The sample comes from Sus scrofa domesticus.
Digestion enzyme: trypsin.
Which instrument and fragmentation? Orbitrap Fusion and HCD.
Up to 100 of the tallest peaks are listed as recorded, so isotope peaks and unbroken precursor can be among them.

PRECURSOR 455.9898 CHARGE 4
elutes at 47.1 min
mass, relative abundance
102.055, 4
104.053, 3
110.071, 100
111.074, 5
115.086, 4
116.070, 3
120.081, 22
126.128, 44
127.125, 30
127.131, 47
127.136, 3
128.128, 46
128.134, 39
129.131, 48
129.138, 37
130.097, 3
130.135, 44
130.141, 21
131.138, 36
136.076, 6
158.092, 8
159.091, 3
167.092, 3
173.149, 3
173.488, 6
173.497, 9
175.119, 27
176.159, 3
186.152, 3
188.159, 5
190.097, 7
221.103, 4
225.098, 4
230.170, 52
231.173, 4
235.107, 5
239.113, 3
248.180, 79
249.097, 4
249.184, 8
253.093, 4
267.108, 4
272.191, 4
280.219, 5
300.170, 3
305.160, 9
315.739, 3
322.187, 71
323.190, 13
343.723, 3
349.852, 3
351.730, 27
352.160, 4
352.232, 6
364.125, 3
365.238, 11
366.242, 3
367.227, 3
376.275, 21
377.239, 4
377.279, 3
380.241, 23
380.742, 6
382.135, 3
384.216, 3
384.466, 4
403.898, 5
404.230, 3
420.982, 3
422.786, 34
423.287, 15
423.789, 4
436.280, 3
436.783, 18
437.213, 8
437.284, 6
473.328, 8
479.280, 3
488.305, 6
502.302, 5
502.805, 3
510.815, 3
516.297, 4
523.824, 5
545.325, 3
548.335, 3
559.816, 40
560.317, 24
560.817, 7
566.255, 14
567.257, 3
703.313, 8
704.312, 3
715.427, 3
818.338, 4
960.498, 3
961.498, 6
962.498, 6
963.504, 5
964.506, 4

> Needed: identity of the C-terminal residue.
Arginine (R).

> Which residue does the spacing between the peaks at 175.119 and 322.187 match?
The peaks are 147.068 apart, matching phenylalanine (F) with residue mass 147.068.

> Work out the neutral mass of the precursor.
It is 1819.930 Da, since (m/z − 1.00728) × 4 gives that value.

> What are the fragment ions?
175.119: y1+
322.187: y2+
437.213: y3+
566.255: y4+
703.313: y5+
352.160: y5++
235.107: y5+++
818.338: y6+
351.730: b2++
380.241: b3++
436.783: b4++
502.302: b5++
559.816: b6++
158.092: y1-NH3+
305.160: y2-NH3+
225.098: int DH-CO
239.113: int HE-CO
249.097: int HE-H2O
253.093: int DH
267.108: int HE
364.125: int DHE-H2O
382.135: int DHE
102.055: imm E
104.053: imm M
110.071: imm H
120.081: imm F
230.170: tag ion
126.128: reporter
127.125: reporter
127.131: reporter
127.136: reporter
128.128: reporter
128.134: reporter
129.131: reporter
129.138: reporter
130.135: reporter
130.141: reporter
131.138: reporter
111.074: imm H isotope
231.173: tag ion isotope
323.190: y2+ isotope
352.232: b2++ isotope
380.742: b3++ isotope
437.284: b4++ isotope
502.805: b5++ isotope
560.317: b6++ isotope
560.817: b6++ 2nd isotope
567.257: y4+ isotope
704.312: y5+ isotope

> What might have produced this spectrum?
[+229.1629]-K[+229.1629]N[+0.9840]GLMDHEDFR
Confidence: 0.99
Competing matches: none close

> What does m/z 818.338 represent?
Peak m/z 818.338 -> y6+: the last 6 residues (DHEDFR), charge 1+.